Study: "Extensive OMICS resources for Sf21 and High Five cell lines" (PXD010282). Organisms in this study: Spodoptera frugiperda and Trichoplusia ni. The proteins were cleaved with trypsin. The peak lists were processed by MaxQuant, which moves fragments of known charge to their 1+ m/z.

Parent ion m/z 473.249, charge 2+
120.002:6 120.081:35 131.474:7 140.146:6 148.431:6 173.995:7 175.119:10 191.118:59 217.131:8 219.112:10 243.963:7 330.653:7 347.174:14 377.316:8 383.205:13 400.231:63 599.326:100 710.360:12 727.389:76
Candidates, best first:
#1 AFQAQPQR [90%]
PTMs: none
Molecular formula: C41H64N14O12
Explained intensity: 86%
Bonds covered: 4 of 7
Observed mass: 944.483 Da
Residues the ladder does not order: A1-F2, A4-Q5, P6-Q7
What each peak is:
120.002 6 none
120.081 35 imm. F
131.474 7 none
140.146 6 none
148.431 6 none
173.995 7 none
175.119 10 y(1)
191.118 59 a(2)
217.131 8 none
219.112 10 b(2)
243.963 7 none
330.653 7 none
347.174 14 b(3)
377.316 8 none
383.205 13 y(3)-NH3
400.231 63 y(3)
599.326 100 y(5)
710.360 12 y(6)-NH3
727.389 76 y(6)